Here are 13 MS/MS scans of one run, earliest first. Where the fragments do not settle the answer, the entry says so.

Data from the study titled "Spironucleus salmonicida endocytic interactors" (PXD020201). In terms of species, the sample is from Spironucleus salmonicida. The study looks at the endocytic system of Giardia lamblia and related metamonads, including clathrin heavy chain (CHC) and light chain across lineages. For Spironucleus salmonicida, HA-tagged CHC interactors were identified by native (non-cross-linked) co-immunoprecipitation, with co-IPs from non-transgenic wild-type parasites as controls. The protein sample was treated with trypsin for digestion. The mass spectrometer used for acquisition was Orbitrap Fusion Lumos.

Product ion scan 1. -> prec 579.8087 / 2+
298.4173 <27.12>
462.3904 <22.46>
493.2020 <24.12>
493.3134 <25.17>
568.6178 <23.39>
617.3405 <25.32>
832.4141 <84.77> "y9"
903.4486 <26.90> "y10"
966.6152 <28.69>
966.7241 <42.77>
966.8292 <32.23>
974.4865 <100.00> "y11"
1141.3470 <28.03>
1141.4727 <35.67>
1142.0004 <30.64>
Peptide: ALAASEGGIQGGK 90%
Mass error: -1.0 ppm
Cleavages seen: 3 of 12

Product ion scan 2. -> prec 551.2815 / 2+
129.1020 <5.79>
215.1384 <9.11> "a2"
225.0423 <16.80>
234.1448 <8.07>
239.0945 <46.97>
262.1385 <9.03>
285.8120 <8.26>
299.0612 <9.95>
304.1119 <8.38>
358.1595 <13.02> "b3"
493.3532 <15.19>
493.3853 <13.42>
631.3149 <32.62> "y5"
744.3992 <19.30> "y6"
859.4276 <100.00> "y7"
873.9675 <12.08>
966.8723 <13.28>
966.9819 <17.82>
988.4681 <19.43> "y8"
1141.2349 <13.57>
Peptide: LEDIQQAER 90%
Mass error: +2.0 ppm
Cleavages seen: 4 of 8

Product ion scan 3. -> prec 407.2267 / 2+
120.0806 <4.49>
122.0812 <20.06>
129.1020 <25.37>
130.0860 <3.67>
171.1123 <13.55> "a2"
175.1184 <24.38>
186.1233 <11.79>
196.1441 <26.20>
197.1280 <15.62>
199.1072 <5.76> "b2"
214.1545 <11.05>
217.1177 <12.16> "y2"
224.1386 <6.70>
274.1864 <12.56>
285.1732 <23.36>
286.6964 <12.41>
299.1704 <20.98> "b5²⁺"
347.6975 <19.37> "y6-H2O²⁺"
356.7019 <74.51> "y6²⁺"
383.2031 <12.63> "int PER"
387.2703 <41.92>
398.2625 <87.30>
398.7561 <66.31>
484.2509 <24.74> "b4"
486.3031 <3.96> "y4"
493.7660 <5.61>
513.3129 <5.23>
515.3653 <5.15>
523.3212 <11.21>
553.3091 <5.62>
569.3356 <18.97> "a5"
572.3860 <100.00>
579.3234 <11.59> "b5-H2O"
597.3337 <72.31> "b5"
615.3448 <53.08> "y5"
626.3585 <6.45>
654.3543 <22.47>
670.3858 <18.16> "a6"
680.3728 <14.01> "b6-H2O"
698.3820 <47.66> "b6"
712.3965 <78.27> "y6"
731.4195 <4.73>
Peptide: TPERLTP 95%
Mass error: -0.5 ppm
Cleavages seen: 6 of 6

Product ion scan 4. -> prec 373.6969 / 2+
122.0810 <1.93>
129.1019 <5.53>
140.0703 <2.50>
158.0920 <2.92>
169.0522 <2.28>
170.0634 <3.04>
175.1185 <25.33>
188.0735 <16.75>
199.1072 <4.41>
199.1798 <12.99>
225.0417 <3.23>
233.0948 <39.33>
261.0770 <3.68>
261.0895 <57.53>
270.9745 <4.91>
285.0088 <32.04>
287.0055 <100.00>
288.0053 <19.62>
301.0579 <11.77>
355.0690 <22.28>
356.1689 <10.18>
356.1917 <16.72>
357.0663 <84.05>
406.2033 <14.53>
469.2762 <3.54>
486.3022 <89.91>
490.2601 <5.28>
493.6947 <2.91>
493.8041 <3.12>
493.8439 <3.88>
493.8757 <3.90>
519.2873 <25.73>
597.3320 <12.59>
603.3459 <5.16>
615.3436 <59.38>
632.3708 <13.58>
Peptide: unknown

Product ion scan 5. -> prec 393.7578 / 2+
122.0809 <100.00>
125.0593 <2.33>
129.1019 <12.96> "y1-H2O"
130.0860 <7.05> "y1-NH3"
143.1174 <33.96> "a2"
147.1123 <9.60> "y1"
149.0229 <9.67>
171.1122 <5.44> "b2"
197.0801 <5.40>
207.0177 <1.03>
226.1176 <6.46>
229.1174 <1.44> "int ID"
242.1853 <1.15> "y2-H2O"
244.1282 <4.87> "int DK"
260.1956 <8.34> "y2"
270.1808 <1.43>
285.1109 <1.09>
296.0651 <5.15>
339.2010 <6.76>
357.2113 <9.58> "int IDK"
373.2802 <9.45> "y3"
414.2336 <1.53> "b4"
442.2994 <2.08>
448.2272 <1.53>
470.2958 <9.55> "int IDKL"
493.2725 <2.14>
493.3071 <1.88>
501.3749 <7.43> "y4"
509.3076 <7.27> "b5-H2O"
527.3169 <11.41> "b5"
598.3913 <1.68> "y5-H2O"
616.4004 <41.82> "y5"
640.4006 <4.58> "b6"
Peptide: GIDKLLK 55% or GLDKLLK 35%

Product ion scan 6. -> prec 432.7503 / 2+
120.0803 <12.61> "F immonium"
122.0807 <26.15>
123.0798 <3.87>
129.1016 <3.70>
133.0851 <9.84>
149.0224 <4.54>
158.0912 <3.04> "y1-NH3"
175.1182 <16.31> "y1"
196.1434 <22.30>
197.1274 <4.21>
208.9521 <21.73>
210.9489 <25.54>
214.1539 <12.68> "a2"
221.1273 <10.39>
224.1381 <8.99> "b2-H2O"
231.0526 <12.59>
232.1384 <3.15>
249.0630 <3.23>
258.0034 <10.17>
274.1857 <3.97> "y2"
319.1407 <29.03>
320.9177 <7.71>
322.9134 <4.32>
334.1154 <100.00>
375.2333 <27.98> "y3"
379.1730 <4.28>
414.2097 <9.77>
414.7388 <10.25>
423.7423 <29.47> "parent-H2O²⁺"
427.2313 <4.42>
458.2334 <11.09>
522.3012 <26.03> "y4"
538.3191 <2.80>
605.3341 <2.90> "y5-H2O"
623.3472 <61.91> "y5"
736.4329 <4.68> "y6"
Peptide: QLTFTVR 98%
Mass error: -0.5 ppm
Cleavages seen: 6 of 6

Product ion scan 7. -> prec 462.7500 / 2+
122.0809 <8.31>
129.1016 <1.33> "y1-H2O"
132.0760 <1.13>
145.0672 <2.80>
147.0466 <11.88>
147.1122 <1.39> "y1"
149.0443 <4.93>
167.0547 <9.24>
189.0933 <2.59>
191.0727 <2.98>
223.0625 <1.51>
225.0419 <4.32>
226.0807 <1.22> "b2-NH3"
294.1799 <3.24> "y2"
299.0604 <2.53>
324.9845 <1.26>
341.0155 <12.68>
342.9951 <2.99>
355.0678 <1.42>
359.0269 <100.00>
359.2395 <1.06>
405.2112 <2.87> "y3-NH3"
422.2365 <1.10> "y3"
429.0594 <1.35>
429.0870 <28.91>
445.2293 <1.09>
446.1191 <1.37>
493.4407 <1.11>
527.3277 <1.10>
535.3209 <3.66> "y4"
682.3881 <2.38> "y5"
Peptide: NQFIQFK 90%
Mass error: -1.1 ppm
Cleavages seen: 5 of 6

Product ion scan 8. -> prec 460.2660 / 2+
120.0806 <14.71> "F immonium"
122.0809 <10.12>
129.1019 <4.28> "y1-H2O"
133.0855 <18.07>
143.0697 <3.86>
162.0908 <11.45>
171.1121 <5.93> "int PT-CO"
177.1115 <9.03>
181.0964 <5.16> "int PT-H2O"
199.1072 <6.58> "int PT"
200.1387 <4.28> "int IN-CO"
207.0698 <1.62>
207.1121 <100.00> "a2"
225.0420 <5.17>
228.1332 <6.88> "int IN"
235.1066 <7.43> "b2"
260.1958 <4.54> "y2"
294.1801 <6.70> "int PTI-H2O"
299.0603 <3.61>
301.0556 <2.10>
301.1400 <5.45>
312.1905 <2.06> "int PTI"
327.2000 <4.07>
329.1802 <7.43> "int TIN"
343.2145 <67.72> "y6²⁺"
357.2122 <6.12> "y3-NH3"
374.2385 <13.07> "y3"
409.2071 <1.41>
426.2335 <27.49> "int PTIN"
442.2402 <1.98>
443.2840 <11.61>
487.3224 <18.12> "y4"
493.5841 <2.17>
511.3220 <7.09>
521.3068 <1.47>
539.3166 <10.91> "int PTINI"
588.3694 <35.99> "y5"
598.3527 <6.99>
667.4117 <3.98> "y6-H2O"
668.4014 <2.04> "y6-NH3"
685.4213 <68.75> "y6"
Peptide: SFPTINIK 95%
Mass error: -0.0 ppm
Cleavages seen: 5 of 7

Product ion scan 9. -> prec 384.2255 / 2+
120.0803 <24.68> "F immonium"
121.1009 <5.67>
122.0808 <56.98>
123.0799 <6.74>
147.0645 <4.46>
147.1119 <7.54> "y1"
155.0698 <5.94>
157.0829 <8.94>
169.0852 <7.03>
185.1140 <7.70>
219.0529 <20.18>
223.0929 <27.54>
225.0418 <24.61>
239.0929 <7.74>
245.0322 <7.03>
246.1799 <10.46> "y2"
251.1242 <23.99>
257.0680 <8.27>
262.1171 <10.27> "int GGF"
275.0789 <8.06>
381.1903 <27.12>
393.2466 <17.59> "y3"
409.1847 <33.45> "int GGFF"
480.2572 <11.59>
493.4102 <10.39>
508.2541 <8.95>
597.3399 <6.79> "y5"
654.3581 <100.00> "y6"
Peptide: IGGFFVK 90%
Mass error: -1.7 ppm
Cleavages seen: 5 of 6

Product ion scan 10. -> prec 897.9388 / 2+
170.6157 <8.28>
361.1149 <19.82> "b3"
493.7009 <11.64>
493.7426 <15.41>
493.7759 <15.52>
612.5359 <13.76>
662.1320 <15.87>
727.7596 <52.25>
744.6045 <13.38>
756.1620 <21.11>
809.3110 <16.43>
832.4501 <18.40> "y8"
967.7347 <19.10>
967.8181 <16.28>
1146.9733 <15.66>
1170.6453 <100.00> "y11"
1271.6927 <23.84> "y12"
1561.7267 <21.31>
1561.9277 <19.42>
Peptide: DMNYTPQIIVATDGTR 90%
Mass error: +0.7 ppm
Cleavages seen: 4 of 15

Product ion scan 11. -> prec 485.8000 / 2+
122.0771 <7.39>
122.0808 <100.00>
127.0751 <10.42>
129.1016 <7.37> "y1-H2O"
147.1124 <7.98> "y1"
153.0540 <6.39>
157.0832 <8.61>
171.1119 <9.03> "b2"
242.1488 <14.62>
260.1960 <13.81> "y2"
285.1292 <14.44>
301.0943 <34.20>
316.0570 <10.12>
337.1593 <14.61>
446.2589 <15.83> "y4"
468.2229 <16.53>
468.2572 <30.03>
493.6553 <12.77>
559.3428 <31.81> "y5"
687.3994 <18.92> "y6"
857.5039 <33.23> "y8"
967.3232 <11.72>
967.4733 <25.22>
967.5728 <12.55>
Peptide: LGIQLADLK 99%
Mass error: -0.4 ppm
Cleavages seen: 7 of 8

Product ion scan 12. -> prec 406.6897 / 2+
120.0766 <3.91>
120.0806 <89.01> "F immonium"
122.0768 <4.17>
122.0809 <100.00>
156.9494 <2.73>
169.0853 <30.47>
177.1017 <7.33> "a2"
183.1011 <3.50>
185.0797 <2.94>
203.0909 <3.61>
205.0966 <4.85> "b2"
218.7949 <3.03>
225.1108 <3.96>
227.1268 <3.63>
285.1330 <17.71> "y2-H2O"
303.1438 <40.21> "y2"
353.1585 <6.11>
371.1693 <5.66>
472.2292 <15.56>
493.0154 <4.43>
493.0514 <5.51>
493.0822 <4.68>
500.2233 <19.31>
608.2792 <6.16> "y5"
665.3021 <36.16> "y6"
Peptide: FGGTFHF 50% or none of these 50%

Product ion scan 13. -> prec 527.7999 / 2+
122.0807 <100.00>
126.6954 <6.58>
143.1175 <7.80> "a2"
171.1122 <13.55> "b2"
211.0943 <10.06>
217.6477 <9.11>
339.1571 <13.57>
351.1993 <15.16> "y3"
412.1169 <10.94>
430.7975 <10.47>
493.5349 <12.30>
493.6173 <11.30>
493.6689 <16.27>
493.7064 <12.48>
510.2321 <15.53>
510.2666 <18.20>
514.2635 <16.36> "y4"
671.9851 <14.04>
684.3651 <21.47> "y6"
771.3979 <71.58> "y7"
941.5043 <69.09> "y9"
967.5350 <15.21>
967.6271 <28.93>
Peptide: LGLSGIYGFK 98%
Mass error: -0.6 ppm
Cleavages seen: 6 of 9